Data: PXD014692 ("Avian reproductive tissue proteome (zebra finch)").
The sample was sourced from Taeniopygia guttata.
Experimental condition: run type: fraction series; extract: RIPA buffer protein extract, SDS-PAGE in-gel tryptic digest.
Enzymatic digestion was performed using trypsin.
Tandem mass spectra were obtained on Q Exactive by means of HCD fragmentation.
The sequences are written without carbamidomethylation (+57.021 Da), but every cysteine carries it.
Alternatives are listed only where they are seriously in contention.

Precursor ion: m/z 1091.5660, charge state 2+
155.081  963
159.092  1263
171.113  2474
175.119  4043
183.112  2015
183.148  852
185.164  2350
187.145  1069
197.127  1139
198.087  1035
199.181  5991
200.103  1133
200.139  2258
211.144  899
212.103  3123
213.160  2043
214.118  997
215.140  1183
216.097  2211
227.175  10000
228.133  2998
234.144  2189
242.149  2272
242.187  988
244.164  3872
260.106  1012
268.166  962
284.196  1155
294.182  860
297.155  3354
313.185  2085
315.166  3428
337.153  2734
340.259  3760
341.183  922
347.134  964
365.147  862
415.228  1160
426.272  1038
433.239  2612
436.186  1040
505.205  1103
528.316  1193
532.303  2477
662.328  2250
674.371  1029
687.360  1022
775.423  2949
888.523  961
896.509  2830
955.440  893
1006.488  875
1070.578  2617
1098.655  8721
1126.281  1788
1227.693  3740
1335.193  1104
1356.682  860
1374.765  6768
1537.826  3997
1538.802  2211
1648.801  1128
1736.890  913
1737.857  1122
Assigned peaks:
- y12, 1098.655
- y14, 1374.765
- y15, 1537.826
- y13, 1227.693
- b3, 315.166
- b3-H2O, 297.155
- internal-AVG, 228.133
- y9, 775.423
- y5, 433.239
- y6, 532.303
- internal-AAV, 242.149
- y2, 234.144
- y5-H2O, 415.228
- internal-GAA, 200.103
- y8, 674.371
- y10, 888.523
- y17, 1736.890
- b8, 955.440
Suggested sequence: VSQMAQYFEPLITAAVGAASK
Assignment confidence: confident
Alternative assignments: none in contention
Modifications: none; Formula: C98H156N24O30S; Calculated monoisotopic mass: 2181.1140 Da; Explained intensity: 37%; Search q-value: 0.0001; Taxon: Taeniopygia guttata; Measured neutral mass: 2181.117 Da